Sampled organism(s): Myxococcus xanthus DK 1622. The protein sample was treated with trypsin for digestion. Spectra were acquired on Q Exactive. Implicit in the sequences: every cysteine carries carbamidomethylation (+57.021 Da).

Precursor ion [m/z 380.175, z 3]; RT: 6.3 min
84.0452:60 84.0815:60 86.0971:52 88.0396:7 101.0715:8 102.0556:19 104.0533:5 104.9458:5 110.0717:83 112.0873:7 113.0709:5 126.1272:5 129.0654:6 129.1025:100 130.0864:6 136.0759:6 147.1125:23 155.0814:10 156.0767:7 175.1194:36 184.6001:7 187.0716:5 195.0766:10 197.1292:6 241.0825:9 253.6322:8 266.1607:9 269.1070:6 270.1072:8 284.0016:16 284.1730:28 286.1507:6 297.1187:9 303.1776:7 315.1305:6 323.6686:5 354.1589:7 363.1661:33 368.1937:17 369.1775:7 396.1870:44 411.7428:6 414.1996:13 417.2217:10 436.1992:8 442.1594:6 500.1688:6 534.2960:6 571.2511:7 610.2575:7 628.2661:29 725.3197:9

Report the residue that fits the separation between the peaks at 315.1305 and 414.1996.
For a gap of 99.0691, the match is valine (V), with residue mass 99.0684.

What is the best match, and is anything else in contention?
QEGVPGN(+0.98)GDHK
Reliability: 95%
Other possibilities: -

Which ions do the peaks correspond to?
{"84.05": "imm E-H2O", "84.08": "imm K-NH3", "88.04": "imm D", "101.07": "a1", "102.06": "imm E", "110.07": "imm H", "129.10": "y1-H2O", "130.09": "y1-NH3", "147.11": "y1", "241.08": "b2-NH3", "266.16": "y2-H2O", "270.11": "internal PGN(+0.98)", "284.17": "y2", "297.12": "b3-H2O", "315.13": "b3", "354.16": "y7-H2O^2+", "363.17": "y7^2+", "369.18": "internal VPGN(+0.98)", "396.19": "b4-H2O", "414.20": "b4", "442.16": "internal PGN(+0.98)GD", "571.25": "y5", "610.26": "y6-H2O", "628.27": "y6", "725.32": "y7"}

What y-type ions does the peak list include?
y1, y2, y5, y6 and y7.

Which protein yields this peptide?
Lipoprotein (MXAN_7220, Q1CW90), residues 403 to 413.

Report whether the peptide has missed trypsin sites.
Zero missed sites.

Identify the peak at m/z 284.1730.
m/z 284.1730 is due to y2, that is, the last 2 residues (HK), charge 1+.